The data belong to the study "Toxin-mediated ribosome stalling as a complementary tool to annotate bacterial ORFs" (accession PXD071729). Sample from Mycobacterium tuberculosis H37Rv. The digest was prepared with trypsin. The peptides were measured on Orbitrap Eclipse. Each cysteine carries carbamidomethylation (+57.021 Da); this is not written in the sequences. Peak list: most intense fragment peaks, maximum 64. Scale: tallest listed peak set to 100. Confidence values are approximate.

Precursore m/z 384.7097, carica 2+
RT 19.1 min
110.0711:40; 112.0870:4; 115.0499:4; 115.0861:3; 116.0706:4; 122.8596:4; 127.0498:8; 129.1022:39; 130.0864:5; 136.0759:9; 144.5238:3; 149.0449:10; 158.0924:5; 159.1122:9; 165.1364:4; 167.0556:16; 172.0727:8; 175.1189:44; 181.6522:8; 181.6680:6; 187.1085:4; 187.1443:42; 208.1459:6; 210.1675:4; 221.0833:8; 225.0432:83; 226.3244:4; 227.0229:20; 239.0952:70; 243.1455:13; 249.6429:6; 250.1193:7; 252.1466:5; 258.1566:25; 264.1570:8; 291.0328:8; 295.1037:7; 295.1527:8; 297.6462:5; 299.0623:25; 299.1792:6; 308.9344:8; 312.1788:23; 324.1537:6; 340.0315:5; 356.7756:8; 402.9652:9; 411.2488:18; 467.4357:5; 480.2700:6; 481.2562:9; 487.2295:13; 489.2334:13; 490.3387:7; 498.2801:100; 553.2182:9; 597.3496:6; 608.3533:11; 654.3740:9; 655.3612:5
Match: GGGVSVHR [high, 99%]
Molecular formula: C31H53N13O10; Error: +1.3 ppm; Cleavages seen: 6 of 7; Taxon: Mycobacterium tuberculosis; Precursor neutral mass: 767.405 Da; Stretches of unproven order: none
Fragment ions:
110.0711	Imm-H
112.0870	Imm-R-NH3
115.0499	b2
158.0924	y1-NH3
172.0727	b3
175.1189	y1
249.6429	y4++
295.1527	y2-NH3
299.1792	y5++
312.1788	y2
411.2488	y3
480.2700	y4-H2O
481.2562	y4-NH3
498.2801	y4
597.3496	y5
654.3740	y6